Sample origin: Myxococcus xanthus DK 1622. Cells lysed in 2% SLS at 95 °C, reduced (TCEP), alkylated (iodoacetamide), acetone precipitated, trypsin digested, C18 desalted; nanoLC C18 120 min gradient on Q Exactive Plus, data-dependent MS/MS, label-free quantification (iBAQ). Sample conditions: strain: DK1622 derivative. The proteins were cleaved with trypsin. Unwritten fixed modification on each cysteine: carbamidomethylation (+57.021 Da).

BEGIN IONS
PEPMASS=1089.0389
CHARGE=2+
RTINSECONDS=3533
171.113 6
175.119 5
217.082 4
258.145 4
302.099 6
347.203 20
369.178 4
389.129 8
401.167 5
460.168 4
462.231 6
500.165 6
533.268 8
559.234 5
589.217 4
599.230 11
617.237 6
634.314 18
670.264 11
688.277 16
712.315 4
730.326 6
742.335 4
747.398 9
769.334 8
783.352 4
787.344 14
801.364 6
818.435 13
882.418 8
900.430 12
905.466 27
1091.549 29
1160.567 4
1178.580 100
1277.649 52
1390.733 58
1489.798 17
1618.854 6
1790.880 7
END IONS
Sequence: VASEGDEVLVSWSALTADTAR (0.99)
Formula: C93H149N25O35
Monoisotopic mass: 2176.0648 Da
Bonds covered: 17 of 20
Order not shown by the fragments: V1-A2, G5-D6, T19-A20
Peak assignments: 171.113 is b(2) | 175.119 is y(1) | 217.082 is internal SE | 258.145 is b(3) | 302.099 is internal EGD | 347.203 is y(3) | 369.178 is b(4)-H2O | 389.129 is internal SEGD | 401.167 is internal GDEV | 462.231 is y(4) | 533.268 is y(5) | 559.234 is b(6) | 634.314 is y(6) | 670.264 is b(7)-H2O | 688.277 is b(7) | 747.398 is y(7) | 769.334 is b(8)-H2O | 787.344 is b(8) | 818.435 is y(8) | 882.418 is b(9)-H2O | 900.430 is b(9) | 905.466 is y(9) | 1091.549 is y(10) | 1160.567 is y(11)-H2O | 1178.580 is y(11) | 1277.649 is y(12) | 1390.733 is y(13) | 1489.798 is y(14) | 1618.854 is y(15) | 1790.880 is y(17)